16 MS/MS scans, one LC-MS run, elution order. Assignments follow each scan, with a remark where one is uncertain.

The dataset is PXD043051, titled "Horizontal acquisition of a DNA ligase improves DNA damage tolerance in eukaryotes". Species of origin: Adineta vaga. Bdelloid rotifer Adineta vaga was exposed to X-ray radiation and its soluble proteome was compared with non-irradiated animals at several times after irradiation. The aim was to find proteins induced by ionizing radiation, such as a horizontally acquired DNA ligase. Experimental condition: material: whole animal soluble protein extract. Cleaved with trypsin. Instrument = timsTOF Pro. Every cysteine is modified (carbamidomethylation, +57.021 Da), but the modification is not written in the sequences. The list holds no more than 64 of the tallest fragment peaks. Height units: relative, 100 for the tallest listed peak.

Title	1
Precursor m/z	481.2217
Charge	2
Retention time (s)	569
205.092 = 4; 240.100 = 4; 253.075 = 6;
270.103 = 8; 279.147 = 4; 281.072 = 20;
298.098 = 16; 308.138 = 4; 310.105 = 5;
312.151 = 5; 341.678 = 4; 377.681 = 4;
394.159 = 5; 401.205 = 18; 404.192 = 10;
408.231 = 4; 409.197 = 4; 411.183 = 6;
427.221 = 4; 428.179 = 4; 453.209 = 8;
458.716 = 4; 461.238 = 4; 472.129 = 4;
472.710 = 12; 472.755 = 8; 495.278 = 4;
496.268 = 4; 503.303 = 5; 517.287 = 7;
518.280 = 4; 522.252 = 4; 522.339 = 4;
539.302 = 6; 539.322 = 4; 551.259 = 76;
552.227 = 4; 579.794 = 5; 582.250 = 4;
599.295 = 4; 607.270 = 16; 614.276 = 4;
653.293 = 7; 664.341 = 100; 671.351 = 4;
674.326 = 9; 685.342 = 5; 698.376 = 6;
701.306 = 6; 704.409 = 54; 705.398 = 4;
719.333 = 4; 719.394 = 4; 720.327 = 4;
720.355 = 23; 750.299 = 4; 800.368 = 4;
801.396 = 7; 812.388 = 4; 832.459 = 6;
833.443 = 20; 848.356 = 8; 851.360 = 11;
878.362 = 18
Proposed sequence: CHLFNDR
Conf.: 80%
Alternatives: something unlisted (prob. 20%)
What each peak is:
664.341 y5
551.259 y4
401.205 y6^2
298.098 b2
472.710 precursor-17^2
404.192 y3
270.103 a2
801.396 y6
411.183 b3
394.159 b6^2

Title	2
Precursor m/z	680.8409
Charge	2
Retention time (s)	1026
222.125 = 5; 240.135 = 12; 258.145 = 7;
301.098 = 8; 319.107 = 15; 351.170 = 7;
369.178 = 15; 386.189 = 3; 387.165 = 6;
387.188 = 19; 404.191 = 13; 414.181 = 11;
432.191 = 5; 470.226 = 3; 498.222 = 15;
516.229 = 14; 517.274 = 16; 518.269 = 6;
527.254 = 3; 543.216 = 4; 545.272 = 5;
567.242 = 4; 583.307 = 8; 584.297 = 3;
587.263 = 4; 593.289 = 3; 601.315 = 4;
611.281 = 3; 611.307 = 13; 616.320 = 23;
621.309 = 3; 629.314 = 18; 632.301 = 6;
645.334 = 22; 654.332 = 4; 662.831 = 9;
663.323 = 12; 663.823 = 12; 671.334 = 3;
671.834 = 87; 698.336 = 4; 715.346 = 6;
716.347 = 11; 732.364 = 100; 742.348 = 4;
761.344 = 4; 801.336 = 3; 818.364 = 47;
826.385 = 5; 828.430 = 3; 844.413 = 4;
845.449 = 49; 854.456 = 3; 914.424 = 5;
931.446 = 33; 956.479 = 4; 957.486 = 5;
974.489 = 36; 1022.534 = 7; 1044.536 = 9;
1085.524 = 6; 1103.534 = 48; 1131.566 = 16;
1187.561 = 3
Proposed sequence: EKEEIDLNNEK
Conf.: 85%
Alternatives: something unlisted (prob. 15%)
Modifications: none
Matched intensity: 56%
What each peak is:
732.364 y6
671.834 precursor-18^2
845.449 y7
1103.534 y9
974.489 y8
616.320 y10^2
387.188 b3
629.314 b5
369.178 b3-18
498.222 b4-18
516.229 b4
611.307 b5-18
240.135 b2-18
258.145 b2
715.346 y6-17
1085.524 b9
956.479 y8-18
828.430 y7-17

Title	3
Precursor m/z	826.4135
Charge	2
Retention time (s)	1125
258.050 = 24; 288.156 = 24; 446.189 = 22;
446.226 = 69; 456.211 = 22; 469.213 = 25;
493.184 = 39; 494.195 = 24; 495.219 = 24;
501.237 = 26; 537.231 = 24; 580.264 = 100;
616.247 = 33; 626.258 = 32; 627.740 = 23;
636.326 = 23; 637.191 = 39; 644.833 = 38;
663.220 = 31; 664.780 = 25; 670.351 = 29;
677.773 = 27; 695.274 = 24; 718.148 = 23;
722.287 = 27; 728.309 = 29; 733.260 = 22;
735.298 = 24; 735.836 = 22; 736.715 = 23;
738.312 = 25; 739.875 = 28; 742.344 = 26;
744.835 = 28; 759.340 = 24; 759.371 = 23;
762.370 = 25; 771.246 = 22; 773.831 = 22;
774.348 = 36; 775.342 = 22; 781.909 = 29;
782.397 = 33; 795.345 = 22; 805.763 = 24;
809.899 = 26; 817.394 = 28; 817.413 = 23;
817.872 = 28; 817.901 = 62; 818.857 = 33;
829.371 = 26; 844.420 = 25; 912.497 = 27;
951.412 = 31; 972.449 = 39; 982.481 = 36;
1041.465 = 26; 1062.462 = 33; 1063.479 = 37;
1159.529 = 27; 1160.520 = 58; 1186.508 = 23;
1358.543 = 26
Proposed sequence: unknown

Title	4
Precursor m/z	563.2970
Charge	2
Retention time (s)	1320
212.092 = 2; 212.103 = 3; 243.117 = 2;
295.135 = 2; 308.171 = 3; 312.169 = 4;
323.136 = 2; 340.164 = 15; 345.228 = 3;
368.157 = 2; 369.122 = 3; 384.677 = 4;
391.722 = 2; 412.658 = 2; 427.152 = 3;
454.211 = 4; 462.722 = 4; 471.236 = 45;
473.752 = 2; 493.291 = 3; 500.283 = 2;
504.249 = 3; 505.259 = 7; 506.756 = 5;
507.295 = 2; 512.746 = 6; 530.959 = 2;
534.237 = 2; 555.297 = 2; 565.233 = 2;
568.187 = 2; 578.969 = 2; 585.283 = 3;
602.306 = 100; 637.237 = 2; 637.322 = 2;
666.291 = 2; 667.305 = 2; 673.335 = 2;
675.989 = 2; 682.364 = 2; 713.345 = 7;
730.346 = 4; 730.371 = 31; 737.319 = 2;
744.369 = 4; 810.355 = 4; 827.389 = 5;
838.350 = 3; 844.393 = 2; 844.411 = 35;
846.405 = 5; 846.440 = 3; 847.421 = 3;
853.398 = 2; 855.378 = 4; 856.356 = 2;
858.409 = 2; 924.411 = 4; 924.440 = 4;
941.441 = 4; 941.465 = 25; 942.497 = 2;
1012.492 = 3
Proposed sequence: LAPNQPCGLR
Conf.: 99%
Modifications: only the fixed ones
Matched intensity: 69%
What each peak is:
602.306 y5
471.236 y8^2
844.411 y7
730.371 y6
941.465 y8
340.164 internal PNQ
713.345 y6-17
505.259 y4
827.389 y7-17
506.756 y9^2
924.440 y8-17
462.722 y8-17^2
212.103 internal PN
345.228 y3
585.283 y5-17
1012.492 y9

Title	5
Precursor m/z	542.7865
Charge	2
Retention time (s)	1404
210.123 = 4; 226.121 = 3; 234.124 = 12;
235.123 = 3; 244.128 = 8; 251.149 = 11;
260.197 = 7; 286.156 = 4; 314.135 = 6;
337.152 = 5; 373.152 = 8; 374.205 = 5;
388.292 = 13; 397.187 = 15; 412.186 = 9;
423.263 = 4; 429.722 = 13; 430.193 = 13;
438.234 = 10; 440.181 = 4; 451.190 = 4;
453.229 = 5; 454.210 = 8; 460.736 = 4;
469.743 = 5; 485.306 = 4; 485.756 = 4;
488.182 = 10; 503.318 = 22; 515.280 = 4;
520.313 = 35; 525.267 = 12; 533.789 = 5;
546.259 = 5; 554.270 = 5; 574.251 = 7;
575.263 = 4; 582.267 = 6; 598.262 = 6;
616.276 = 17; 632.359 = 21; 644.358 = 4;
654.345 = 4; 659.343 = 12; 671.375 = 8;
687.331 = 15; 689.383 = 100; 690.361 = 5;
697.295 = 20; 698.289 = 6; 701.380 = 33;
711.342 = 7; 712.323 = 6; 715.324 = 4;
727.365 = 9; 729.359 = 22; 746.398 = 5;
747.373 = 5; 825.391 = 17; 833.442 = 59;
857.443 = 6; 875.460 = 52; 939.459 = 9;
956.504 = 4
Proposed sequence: unknown

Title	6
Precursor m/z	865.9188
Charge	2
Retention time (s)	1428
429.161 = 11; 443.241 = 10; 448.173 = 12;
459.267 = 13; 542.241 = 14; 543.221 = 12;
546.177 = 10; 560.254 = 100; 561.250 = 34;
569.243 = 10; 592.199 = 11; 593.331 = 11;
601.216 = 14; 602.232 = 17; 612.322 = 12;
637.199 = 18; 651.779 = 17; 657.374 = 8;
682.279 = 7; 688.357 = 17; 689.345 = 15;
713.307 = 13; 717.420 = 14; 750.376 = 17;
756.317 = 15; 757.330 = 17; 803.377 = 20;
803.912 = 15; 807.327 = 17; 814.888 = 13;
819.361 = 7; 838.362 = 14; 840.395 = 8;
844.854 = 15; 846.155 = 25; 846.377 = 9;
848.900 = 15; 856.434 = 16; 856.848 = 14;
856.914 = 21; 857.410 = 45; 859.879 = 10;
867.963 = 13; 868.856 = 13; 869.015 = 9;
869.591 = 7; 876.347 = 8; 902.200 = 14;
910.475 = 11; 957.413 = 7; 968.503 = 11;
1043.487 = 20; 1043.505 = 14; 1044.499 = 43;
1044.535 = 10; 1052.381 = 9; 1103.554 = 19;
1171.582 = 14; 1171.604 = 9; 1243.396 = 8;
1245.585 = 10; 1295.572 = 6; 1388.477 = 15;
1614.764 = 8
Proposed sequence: CASQLKPECTLGPNR
Conf.: 75%
Alternatives: something unlisted (prob. 25%)
What each peak is:
560.254 b5
857.410 precursor-17^2
856.914 precursor-18^2
1043.487 y9
750.376 y13^2
688.357 b6
542.241 b5-18
1171.582 y10
543.221 b5-17
429.161 b4-18
443.241 y4
657.374 y6

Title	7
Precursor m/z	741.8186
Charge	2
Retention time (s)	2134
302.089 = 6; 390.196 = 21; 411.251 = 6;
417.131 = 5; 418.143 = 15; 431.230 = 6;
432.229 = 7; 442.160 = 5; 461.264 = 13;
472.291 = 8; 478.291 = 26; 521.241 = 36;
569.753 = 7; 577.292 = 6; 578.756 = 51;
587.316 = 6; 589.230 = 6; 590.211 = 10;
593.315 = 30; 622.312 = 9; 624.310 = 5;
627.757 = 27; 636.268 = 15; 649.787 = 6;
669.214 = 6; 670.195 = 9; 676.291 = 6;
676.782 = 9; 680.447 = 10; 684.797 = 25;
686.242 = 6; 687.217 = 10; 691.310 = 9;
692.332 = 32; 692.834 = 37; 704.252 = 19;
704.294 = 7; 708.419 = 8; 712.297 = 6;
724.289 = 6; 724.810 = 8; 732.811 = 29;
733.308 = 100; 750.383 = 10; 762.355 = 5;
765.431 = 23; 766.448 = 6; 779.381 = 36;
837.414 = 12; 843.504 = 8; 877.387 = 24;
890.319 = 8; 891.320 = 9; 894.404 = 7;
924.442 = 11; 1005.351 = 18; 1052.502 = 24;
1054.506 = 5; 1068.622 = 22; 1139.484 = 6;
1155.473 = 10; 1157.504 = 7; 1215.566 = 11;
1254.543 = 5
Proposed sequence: NPDDFDADDFRR
Conf.: 75%
Alternatives: something unlisted (prob. 25%)
What each peak is:
733.308 precursor-17^2
578.756 y9^2
779.381 y6
521.241 y8^2
593.315 y4
732.811 precursor-18^2
627.757 y10-17^2
478.291 y3
684.797 y11^2
877.387 y7-17
390.196 y6^2
704.252 b6
1005.351 b9
636.268 y10^2
461.264 y3-17
590.211 internal PDDFD
687.217 b6-17
691.310 y5-17
890.319 b8
569.753 y9-18^2
894.404 y7
676.291 y11-17^2
589.230 b5
686.242 b6-18
1139.484 y9-17
762.355 y6-17
442.160 b4

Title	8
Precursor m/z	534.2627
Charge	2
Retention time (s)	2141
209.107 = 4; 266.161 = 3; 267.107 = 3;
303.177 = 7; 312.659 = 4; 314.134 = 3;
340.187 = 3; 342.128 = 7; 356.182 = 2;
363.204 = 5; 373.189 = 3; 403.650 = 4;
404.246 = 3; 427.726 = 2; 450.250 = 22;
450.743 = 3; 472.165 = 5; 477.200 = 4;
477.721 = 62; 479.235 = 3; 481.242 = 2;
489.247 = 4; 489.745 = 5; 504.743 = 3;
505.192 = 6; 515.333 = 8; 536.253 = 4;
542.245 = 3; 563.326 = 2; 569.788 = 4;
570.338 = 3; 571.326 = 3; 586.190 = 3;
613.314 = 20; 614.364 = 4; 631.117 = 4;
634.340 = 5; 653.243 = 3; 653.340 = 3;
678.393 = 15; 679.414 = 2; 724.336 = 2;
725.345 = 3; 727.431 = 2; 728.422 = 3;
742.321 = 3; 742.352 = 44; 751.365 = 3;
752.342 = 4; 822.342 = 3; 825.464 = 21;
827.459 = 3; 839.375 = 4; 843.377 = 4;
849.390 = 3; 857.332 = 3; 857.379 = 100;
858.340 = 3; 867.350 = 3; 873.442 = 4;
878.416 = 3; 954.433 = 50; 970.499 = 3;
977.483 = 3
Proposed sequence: IPDEYFQR
Conf.: 95%
Modifications: none
Matched intensity: 61%
What each peak is:
857.379 y6
477.721 y7^2
954.433 y7
742.352 y5
450.250 y3
613.314 y4
303.177 y2
342.128 internal PDE
505.192 internal PDEY
839.375 y6-18
724.336 y5-18

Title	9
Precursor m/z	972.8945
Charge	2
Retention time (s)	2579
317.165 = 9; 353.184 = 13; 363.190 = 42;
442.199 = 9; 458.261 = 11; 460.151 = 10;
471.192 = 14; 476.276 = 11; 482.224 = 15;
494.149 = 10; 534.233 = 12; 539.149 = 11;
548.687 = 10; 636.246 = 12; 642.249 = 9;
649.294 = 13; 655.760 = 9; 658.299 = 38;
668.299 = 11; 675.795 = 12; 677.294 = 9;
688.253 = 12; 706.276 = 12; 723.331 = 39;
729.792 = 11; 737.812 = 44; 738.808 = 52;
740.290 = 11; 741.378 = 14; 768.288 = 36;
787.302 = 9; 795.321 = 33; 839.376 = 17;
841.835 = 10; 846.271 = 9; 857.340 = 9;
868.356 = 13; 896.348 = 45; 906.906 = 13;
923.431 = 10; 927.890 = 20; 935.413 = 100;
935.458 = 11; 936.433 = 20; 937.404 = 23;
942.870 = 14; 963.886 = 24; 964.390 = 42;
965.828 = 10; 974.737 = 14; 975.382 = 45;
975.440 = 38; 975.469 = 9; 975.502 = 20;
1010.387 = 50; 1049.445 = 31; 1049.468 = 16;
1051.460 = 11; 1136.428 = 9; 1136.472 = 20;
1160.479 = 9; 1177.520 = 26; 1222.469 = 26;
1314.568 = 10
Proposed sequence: no confident match

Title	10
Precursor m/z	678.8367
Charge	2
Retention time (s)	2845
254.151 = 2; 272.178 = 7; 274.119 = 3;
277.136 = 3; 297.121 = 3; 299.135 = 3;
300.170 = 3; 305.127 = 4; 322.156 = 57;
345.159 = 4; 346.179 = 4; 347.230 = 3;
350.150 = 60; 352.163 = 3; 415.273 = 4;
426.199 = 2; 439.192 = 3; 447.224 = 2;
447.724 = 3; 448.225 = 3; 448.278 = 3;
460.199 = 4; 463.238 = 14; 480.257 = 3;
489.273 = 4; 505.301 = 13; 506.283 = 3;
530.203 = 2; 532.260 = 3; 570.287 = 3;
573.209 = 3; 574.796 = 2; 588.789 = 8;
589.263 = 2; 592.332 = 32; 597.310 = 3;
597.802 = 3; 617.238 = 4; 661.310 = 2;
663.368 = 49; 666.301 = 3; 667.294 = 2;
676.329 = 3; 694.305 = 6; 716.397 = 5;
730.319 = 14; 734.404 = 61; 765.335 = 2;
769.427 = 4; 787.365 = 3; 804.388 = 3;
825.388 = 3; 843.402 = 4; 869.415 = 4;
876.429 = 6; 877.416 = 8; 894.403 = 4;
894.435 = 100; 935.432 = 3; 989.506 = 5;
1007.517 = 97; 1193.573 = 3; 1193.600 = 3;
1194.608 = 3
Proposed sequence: YWLCAASGTSIK
Conf.: 99%
Modifications: only the fixed ones
Matched intensity: 81%
What each peak is:
894.435 y9
1007.517 y10
734.404 y8
350.150 b2
322.156 a2
663.368 y7
592.332 y6
463.238 b3
505.301 y5
877.416 y9-17
588.789 y11-17^2
272.178 internal WL-28
876.429 y9-18
694.305 b5
989.506 y10-18
716.397 y8-18
345.159 internal LCA
460.199 internal WLC
1194.608 y11 13C
300.170 internal WL
1193.600 y11
597.310 y11^2
347.230 y3
447.724 y9^2
448.278 y4
765.335 b6

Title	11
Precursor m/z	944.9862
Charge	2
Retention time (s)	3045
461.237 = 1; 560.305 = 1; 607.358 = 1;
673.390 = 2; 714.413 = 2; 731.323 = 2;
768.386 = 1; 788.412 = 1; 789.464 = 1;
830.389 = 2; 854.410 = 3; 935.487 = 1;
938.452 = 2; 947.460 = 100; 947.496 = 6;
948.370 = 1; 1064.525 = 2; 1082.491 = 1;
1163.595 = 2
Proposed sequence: no reliable match

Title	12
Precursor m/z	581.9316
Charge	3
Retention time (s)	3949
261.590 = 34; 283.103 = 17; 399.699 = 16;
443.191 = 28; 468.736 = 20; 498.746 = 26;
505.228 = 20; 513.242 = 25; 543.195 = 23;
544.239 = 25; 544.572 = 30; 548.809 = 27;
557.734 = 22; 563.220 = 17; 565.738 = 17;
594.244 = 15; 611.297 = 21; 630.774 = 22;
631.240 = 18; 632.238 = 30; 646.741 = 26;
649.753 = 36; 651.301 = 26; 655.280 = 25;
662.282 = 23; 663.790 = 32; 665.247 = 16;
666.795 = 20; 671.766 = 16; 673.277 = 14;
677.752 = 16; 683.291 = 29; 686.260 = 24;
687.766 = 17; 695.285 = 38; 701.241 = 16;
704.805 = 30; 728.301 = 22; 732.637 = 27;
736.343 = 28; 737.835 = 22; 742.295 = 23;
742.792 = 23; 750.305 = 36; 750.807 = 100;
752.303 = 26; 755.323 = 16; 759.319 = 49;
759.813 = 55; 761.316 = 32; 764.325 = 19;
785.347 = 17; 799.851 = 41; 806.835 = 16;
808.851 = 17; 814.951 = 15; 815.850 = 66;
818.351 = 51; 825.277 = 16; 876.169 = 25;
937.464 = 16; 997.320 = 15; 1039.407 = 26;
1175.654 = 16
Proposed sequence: unidentified

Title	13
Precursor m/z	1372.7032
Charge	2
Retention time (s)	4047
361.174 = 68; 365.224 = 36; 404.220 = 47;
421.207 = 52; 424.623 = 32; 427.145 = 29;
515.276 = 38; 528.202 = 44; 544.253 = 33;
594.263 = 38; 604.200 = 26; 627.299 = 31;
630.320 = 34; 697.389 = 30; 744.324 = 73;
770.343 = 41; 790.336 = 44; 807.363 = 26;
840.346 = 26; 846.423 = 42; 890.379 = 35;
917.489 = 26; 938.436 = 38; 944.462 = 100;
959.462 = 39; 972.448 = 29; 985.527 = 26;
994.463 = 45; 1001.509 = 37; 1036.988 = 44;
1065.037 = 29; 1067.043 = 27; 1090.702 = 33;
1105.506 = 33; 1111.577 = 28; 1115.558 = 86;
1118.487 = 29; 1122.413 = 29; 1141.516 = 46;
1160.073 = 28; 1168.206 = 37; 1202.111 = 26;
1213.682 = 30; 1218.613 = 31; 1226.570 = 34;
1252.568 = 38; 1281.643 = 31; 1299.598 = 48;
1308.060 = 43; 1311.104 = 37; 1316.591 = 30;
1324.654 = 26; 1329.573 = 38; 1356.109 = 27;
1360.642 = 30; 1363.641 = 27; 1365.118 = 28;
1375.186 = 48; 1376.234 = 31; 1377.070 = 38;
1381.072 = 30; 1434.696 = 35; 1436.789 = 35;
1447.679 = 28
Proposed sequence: unassigned

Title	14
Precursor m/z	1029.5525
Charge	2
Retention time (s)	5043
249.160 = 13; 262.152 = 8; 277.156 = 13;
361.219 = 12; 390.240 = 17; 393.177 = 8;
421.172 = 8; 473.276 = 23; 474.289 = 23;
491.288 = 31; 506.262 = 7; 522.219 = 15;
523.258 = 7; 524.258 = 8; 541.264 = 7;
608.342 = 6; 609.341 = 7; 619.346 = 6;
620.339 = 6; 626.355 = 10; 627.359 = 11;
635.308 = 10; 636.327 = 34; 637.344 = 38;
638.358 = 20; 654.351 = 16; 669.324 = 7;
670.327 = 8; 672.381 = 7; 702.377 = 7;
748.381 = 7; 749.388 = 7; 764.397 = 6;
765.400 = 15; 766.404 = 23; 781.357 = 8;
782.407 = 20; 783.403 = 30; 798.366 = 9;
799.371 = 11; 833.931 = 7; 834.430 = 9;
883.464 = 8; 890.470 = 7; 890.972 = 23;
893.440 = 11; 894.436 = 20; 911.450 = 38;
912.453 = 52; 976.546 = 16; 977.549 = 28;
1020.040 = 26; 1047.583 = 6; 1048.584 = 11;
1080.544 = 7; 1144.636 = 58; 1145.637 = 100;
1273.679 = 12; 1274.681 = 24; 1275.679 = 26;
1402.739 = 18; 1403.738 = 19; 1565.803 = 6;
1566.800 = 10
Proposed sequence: unknown
Seems to contain ions of: YLLTYQEPAPIEYIVSR/2 at m/z 1028.05, with y2 262.152, b2 277.156, y3 361.219, b3 390.240, b4 491.288, b5 654.351, y6 766.404, b6 782.407, b7 911.450, y8 976.546, y9 1047.583, y10 1144.636, y11 1273.679

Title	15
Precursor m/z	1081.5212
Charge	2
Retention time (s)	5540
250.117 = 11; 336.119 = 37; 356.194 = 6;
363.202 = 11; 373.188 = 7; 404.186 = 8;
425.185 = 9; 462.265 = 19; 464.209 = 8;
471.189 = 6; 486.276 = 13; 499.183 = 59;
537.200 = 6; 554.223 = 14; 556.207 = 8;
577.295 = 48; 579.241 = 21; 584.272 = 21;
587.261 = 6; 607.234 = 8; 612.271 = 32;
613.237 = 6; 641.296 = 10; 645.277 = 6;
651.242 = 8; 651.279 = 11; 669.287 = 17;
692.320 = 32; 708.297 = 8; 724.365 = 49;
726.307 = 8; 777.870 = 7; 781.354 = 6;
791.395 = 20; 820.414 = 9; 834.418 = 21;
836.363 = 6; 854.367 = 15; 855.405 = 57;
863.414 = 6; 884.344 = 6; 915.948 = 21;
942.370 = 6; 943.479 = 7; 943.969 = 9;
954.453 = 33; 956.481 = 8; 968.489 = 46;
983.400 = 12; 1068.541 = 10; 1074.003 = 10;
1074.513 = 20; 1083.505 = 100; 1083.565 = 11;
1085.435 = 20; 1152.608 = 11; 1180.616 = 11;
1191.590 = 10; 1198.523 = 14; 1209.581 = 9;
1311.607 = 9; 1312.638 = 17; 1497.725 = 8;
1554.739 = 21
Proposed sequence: none found
Seems to contain ions of: NYFENTDVLIYVIDSSDR/2 at m/z 1082.02, with b3 425.185, y4 464.209, b4 554.223, y5 579.241, y6 692.320, b7 884.344, y8 954.453, y10 1180.616, b10 1209.581

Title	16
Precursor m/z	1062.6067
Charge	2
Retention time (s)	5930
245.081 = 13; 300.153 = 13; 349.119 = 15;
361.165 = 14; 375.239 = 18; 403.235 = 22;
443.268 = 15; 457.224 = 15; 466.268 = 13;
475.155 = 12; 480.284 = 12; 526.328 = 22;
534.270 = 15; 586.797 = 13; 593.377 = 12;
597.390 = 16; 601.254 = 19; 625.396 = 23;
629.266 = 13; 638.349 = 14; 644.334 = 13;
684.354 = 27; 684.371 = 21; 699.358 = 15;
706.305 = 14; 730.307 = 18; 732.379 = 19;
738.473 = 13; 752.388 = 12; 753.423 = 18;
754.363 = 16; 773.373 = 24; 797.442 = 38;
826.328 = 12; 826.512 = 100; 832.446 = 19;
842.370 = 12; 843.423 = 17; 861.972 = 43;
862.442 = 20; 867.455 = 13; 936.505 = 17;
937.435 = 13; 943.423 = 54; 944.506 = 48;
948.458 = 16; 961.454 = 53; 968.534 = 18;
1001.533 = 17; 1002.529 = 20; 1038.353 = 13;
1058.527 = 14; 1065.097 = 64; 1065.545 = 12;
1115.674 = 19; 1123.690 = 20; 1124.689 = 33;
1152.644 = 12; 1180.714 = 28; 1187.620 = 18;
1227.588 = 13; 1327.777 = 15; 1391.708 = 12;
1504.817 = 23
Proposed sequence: VGILDADIFGPSIPTLLNLR
Conf.: 65%
Alternatives: something unlisted (prob. 35%)
What each peak is:
826.512 y7
944.506 b9
797.442 b8
1180.714 y11
684.354 b7
1123.690 y10
1002.529 b10 13C
1001.533 b10
1327.777 y12
300.153 internal LDA
480.284 b5-18